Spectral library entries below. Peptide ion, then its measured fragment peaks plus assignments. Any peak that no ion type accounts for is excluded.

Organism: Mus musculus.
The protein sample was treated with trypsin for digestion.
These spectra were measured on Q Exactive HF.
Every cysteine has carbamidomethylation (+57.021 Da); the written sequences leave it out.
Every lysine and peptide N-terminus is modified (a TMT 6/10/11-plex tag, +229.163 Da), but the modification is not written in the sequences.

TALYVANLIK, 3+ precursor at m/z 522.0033
962.55 = 7% <b7>
848.51 = 12% <b6>
787.52 = 3% <y5>
777.47 = 25% <b5>
749.48 = 2% <a5>
678.40 = 87% <b4>
650.41 = 11% <a4>
602.44 = 9% <y3>
515.34 = 76% <b3>
489.36 = 53% <y2>
487.35 = 7% <a3>
402.26 = 28% <b2>
376.28 = 100% <y1>
374.26 = 4% <a2>
331.22 = 8% <b1>
230.17 = 68% <tag ion>
136.08 = 36% <Y immonium>
Est. probability: 99%

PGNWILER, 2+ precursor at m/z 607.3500
910.54 = 4% <b6>
887.48 = 6% <y7>
797.45 = 16% <b5>
716.41 = 4% <y5>
684.37 = 37% <b4>
656.37 = 24% <a4>
498.29 = 27% <b3>
417.25 = 5% <y3>
400.22 = 5% <y3-NH3>
230.17 = 100% <tag ion>
175.12 = 51% <y1>
159.09 = 15% <W immonium>
158.09 = 8% <y1-NH3>
112.09 = 6% <R-NH3 immonium>
102.06 = 7% <E immonium>
Est. probability: 98%